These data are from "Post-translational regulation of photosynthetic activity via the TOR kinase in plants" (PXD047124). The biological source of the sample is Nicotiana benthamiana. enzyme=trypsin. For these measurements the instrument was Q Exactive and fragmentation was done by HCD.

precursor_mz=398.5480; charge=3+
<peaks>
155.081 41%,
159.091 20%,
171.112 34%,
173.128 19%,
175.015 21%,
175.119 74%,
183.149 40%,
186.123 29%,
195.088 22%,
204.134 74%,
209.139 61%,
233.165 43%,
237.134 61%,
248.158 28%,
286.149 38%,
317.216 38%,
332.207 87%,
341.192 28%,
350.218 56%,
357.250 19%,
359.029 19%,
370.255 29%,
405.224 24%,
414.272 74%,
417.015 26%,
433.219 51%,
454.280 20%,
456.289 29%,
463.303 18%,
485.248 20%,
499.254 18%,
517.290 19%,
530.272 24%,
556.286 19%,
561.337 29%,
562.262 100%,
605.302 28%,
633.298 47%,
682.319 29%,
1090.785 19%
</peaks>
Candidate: REFEAFGPIK 0.99
Chemical formula: C56H84N14O15
Error: -1.6 ppm
Intensity explained: 28%
Bond coverage: 6 of 9
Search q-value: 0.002
Measured neutral mass: 1192.622 Da
Order taken from the database: R1-E2, P8-K10
Labelled peaks:
286.149 b2
357.250 y3
405.224 a3
414.272 y4
433.219 b3
561.337 y5
562.262 b4
605.302 a5
633.298 b5